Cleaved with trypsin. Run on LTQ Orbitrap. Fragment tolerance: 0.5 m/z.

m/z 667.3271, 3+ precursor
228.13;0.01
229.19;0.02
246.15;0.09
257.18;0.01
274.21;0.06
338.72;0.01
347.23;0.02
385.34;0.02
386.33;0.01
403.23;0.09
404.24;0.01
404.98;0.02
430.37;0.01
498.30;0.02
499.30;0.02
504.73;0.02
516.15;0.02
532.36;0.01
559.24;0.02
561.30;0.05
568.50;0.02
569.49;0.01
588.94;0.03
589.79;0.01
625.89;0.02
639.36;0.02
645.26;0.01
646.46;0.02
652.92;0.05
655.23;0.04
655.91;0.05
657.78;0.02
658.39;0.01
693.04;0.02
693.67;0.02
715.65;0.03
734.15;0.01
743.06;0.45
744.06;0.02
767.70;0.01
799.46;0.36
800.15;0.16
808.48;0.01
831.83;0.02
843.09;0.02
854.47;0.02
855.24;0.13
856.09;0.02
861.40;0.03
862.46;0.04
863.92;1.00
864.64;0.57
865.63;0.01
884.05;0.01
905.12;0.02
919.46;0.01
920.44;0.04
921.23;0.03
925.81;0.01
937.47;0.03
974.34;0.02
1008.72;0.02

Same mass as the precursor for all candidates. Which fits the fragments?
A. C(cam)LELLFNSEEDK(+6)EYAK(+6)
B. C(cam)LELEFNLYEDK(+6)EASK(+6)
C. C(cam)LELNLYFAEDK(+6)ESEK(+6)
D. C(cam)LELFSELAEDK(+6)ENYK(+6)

D fits best. Per candidate, the matched b and y ions number 7 for A, 8 for B, 8 for C and 19 for D.

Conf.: very high, 99%
Interpreted peaks: a2 (246.15), b2 (274.21), b3 (403.23), b3+i (404.24), y6²⁺ (404.98), y8²⁺ (504.73), y9²⁺ (561.30), y10²⁺ (625.89), y12²⁺ (743.06), y13²⁺ (799.46), y14-H2O²⁺ (855.24), b7-H2O (861.40), y14²⁺ (863.92), y7 (937.47), y8 (1008.72)